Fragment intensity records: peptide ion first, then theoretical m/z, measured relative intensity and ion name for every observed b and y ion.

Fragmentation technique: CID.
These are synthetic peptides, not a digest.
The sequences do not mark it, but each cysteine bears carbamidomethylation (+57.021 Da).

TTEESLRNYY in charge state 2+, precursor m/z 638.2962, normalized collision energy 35
```
m=182.08 h=2.5 y(1)+
m=203.10 h=4.8 b(2)+
m=332.15 h=1.8 b(3)+
m=345.14 h=9.6 y(2)+
m=408.21 h=0.5 y(6)++
m=409.21 h=0.4 b(7)++
m=459.19 h=6.7 y(3)+
m=461.19 h=5.5 b(4)+
m=466.23 h=5.3 b(8)++
m=537.25 h=3.2 y(8)++
m=547.76 h=100.0 b(9)++
m=548.22 h=100.0 b(5)+
m=587.77 h=2.9 y(9)++
m=615.29 h=27.6 y(4)+
m=661.30 h=2.0 b(6)+
m=728.37 h=8.1 y(5)+
m=815.40 h=14.8 y(6)+
m=817.41 h=21.5 b(7)+
m=931.45 h=18.3 b(8)+
m=944.45 h=8.0 y(7)+
m=1073.49 h=13.9 y(8)+
m=1094.51 h=21.4 b(9)+
m=1174.54 h=0.1 y(9)+
```

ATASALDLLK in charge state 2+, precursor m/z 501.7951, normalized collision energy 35
```
m=147.11 h=3.8 y(1)+
m=173.09 h=17.5 b(2)+
m=244.13 h=8.5 b(3)+
m=260.20 h=9.1 y(2)+
m=301.20 h=15.0 y(5)++
m=331.16 h=17.7 b(4)+
m=373.28 h=17.6 y(3)+
m=380.23 h=2.4 y(7)++
m=402.20 h=22.3 b(5)+
m=415.75 h=35.7 y(8)++
m=466.28 h=27.0 y(9)++
m=488.31 h=36.7 y(4)+
m=515.28 h=6.9 b(6)+
m=601.39 h=76.0 y(5)+
m=630.31 h=6.8 b(7)+
m=672.43 h=66.6 y(6)+
m=743.39 h=4.7 b(8)+
m=759.46 h=58.0 y(7)+
m=830.50 h=100.0 y(8)+
m=856.48 h=19.6 b(9)+
m=931.55 h=0.9 y(9)+
```

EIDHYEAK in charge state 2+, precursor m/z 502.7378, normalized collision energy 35
```
m=147.11 h=14.4 y(1)+
m=218.15 h=80.9 y(2)+
m=243.13 h=8.2 b(2)+
m=248.11 h=2.6 b(4)++
m=324.16 h=13.8 y(5)++
m=347.19 h=7.9 y(3)+
m=358.16 h=18.2 b(3)+
m=381.67 h=23.0 y(6)++
m=394.17 h=10.1 b(6)++
m=429.69 h=27.6 b(7)++
m=438.22 h=68.5 y(7)++
m=510.26 h=56.5 y(4)+
m=647.31 h=23.8 y(5)+
m=658.28 h=16.3 b(5)+
m=762.34 h=48.3 y(6)+
m=787.33 h=100.0 b(6)+
m=858.36 h=27.3 b(7)+
m=875.43 h=7.6 y(7)+
```

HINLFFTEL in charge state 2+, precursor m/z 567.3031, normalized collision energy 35
```
m=251.15 h=0.6 b(2)+
m=261.14 h=13.0 y(2)+
m=313.18 h=0.9 b(5)++
m=362.19 h=32.4 y(3)+
m=365.19 h=1.2 b(3)+
m=386.71 h=7.4 b(6)++
m=437.23 h=17.7 b(7)++
m=478.28 h=15.3 b(4)+
m=501.76 h=100.0 b(8)++
m=509.26 h=30.5 y(4)+
m=625.35 h=44.4 b(5)+
m=656.33 h=10.7 y(5)+
m=769.41 h=1.5 y(6)+
m=772.41 h=74.8 b(6)+
m=873.46 h=34.8 b(7)+
m=883.46 h=0.3 y(7)+
m=1002.50 h=52.3 b(8)+
```